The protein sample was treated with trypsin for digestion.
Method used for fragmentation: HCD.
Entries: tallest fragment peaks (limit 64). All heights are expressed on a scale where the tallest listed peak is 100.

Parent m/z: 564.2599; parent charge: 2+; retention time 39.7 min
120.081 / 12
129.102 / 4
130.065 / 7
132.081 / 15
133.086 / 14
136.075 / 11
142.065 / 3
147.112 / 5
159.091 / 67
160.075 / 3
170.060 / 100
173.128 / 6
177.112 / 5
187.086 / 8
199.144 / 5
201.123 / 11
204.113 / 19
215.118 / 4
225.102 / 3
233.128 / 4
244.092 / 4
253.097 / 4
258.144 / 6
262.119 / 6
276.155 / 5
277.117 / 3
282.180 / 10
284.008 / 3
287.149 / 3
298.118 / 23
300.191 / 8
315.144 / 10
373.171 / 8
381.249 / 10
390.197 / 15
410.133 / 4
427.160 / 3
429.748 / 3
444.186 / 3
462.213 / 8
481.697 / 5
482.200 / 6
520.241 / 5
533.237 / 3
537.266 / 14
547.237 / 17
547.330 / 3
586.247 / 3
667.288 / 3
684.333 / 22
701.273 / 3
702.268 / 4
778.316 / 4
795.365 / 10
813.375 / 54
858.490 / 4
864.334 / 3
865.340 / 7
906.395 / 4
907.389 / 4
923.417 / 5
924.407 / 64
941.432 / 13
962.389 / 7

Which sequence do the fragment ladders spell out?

The neutral mass is 1126.505 Da for the 2+ precursor at m/z 564.2599.

y ions read from the C-terminal end; the starting point is water plus a proton (19.018):
y1 147.112: +128.094 = K
y2 276.155: +129.043 = E
y3 390.197: +114.042 = N
y4 537.266: +147.069 = F
y5 684.333: +147.067 = F
y6 813.375: +129.042 = E
y7 941.432: +128.057 = Q
Last y ion to MH+: 186.08 = W

From a start of one proton (1.007), the b ions read from the N-terminal end:
b2 315.144: +314.137 = a gap consistent with Q + W
b3 444.186: +129.042 = E

Matched peptide: WQEFFNEK. Calculated mass: 1126.508 Da.

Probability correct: 99%
Fragment matches: 120.081: F immonium; 129.102: y1-H2O; 147.112: y1; 159.091: W immonium; 244.092: int. NE; 258.144: y2-H2O; 262.119: int. FN; 276.155: y2; 277.117: int. EF; 287.149: a2; 298.118: b2-NH3; 315.144: b2; 373.171: y3-NH3; 390.197: y3; 427.160: b3-NH3; 444.186: b3; 462.213: y7-H2O^2; 520.241: y4-NH3; 537.266: y4; 684.333: y5; 795.365: y6-H2O; 813.375: y6; 923.417: y7-H2O; 924.407: y7-NH3; 941.432: y7